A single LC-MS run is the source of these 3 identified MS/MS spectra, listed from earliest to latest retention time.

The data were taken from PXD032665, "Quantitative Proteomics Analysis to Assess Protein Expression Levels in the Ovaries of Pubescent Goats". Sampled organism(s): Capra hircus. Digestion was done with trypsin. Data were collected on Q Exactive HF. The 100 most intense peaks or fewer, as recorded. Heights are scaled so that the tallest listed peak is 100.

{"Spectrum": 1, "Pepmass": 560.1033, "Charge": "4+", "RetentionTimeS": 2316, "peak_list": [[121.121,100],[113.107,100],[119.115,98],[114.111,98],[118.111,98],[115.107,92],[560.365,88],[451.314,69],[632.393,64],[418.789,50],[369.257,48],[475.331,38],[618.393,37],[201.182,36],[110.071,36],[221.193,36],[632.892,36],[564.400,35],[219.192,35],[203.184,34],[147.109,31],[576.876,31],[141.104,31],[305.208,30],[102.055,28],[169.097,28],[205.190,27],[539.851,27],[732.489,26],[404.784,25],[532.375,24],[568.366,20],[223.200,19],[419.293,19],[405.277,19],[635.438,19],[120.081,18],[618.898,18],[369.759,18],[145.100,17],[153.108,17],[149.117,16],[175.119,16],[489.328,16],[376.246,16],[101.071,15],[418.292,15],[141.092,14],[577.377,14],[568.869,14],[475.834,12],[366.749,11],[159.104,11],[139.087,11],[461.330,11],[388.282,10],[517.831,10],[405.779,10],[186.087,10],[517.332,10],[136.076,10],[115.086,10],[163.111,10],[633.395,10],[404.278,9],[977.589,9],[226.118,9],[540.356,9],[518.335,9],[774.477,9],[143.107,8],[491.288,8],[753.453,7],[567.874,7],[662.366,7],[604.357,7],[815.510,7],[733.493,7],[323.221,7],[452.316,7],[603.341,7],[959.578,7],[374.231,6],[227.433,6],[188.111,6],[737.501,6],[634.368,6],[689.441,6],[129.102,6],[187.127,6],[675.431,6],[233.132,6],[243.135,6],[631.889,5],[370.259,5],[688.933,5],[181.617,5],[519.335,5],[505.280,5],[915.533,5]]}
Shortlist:
* [+304.2054]-K[+304.2054]VIEGQLEPALK[+304.2054] (prob. 0.99)
Labelled peaks:
121.121  tag reporter
113.107  tag reporter
119.115  tag reporter
114.111  tag reporter
118.111  tag reporter
115.107  tag reporter
451.314  y1
632.393  b6++
418.789  b2++
369.257  b1++
475.331  b3++
632.892  b6++ isotope
564.400  y2
305.208  whole tag
102.055  imm. E
539.851  b4++
732.489  y4
568.366  b5++
419.293  b2++ isotope
635.438  y3
369.759  b1++ isotope
101.071  imm. Q
568.869  b5++ isotope
475.834  b3++ isotope
366.749  y4++
633.395  b6++ 2nd isotope
540.356  b4++ isotope
753.453  b8++
733.493  y4 isotope
452.316  y1 isotope
737.501  b1
689.441  b7++ isotope
370.259  b1++ 2nd isotope
688.933  b7++

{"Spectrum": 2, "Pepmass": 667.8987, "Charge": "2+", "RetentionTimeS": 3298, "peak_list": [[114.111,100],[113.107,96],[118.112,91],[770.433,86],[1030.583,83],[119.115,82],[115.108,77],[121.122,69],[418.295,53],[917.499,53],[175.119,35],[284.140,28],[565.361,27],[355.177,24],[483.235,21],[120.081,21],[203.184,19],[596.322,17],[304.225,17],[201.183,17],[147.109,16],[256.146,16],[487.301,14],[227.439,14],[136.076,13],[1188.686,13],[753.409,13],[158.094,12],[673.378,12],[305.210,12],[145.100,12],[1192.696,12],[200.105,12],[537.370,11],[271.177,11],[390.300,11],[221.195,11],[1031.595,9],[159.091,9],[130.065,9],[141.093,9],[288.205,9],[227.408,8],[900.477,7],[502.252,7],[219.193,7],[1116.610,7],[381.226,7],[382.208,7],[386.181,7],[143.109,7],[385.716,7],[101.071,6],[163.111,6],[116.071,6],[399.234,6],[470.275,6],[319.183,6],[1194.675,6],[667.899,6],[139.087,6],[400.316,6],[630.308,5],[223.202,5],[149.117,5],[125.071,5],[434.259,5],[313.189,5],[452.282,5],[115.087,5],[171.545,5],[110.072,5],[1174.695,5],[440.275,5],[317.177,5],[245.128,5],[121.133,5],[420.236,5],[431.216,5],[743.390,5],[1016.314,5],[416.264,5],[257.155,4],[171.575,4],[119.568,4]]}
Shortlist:
* [+304.2054]-LFPWAQIR (prob. 0.99)
Labelled peaks:
114.111  tag reporter
113.107  tag reporter
118.112  tag reporter
770.433  y6
1030.583  b6-NH3
119.115  tag reporter
115.108  tag reporter
121.122  tag reporter
418.295  b1
917.499  y7
175.119  y1
284.140  PW internal
565.361  b2
355.177  PWA internal
483.235  PWAQ internal
596.322  PWAQI internal
256.146  PW-CO internal
487.301  y4
753.409  y6-NH3
158.094  y1-NH3
673.378  y5
200.105  AQ internal
537.370  a2
271.177  y2-NH3
390.300  a1
1031.595  b6-NH3 isotope
159.091  imm. W
288.205  y2
900.477  y7-NH3
386.181  WAQ internal
385.716  y6++
101.071  imm. Q
399.234  y3-NH3
470.275  y4-NH3
667.899  precursor++
313.189  AQI internal
245.128  FP internal
416.264  y3

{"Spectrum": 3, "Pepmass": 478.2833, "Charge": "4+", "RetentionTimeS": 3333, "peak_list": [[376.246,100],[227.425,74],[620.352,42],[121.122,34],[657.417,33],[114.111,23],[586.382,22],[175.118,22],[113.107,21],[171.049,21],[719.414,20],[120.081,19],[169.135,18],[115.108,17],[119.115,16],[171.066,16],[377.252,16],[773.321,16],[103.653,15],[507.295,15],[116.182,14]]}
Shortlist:
* [+304.2054]-APLAPPGSPVVNALFR (prob. 0.90)
Labelled peaks:
376.246  b1
620.352  y5
121.122  tag reporter
657.417  b4
114.111  tag reporter
586.382  b3
175.118  y1
113.107  tag reporter
719.414  y6
115.108  tag reporter
119.115  tag reporter
377.252  b1 isotope